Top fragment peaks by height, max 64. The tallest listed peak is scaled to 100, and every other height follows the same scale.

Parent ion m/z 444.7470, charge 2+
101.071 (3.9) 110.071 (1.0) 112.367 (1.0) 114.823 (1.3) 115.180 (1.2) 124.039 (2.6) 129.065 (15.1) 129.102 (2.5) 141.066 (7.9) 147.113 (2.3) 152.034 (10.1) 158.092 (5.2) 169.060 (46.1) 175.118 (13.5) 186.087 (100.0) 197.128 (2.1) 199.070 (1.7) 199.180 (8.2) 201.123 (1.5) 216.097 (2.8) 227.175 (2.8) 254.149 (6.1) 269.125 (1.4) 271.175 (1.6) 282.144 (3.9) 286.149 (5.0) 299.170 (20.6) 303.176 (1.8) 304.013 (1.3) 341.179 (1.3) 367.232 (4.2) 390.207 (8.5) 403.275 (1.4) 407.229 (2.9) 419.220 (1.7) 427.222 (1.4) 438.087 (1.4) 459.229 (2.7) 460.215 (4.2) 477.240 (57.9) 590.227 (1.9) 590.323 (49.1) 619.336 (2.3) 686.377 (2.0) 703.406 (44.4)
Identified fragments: 175.118: y1 +R | 303.176: y2 +Q | 390.207: y3 +S | 477.240: y4 +S | 590.323: y5 +I | 703.406: y6 +L | 186.087: b2 +GQ | 299.170: b3 +L | 286.149: y2-NH3 | 459.229: y4-H2O | 460.215: y4-NH3 | 686.377: y6-NH3 | 407.229: y7-H2O++ | 169.060: b2-NH3 | 282.144: b3-NH3 | 158.092: a2 | 271.175: a3 | 199.180: internal LI-CO | 201.123: internal IS | 216.097: internal SQ | 227.175: internal LI | 101.071: Q immonium
Interpretation: GQLISSQR - near certain, 99%
Molecular formula: C36H65N13O13
Theoretical neutral mass: 887.4825 Da
Precursor mass error: -3.4 ppm
Bonds covered: 6 of 7
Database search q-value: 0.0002
Organism: Salmo salar

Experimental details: Sampled organism(s): Salmo salar. Recorded for this sample: material: blood serum. The digesting enzyme was trypsin. MS/MS on Q Exactive, fragmentation by HCD.